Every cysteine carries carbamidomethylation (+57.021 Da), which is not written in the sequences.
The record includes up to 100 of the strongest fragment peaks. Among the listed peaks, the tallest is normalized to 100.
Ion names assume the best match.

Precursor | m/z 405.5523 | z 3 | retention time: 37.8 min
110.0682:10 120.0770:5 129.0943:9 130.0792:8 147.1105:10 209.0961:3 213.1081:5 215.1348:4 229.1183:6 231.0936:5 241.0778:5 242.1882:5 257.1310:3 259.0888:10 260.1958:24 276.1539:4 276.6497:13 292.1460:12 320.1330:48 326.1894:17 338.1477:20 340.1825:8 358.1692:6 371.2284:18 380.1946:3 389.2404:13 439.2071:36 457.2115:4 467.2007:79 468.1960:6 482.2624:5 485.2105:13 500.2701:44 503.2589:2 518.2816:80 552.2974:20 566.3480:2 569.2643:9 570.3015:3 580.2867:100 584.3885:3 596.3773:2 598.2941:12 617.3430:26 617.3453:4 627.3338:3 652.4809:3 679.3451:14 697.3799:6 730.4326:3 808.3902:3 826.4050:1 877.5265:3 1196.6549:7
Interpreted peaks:
b5-H2O	580.2867
y4	518.2816
b4-H2O	467.2007
b3-H2O	320.1330
y4-H2O	500.2701
y2	260.1958
b3	338.1477
y3-H2O	371.2284
b6-H2O	679.3451
y3	389.2404
b4	485.2105
b5	598.2941
y1	147.1105
b6-H2O²⁺	340.1825
b6	697.3799
internal VE	229.1183
y5	617.3453
a5	570.3015
y6	730.4326
b7-H2O	808.3902
b7	826.4050
Match: EAHFLVEELK (99%)
Elemental formula: C56H87N13O17
Explained intensity: 66%
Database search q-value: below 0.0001
Species: Mus musculus
Precursor neutral mass: 1213.635 Da

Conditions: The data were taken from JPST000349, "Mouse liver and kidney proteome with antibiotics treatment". Species: Mus musculus. Liver and kidney membrane fractions (crude and plasma membrane), digested and analysed on a TripleTOF 5600 in information-dependent acquisition mode. Peptides were generated by digestion with trypsin. Run on TripleTOF 5600.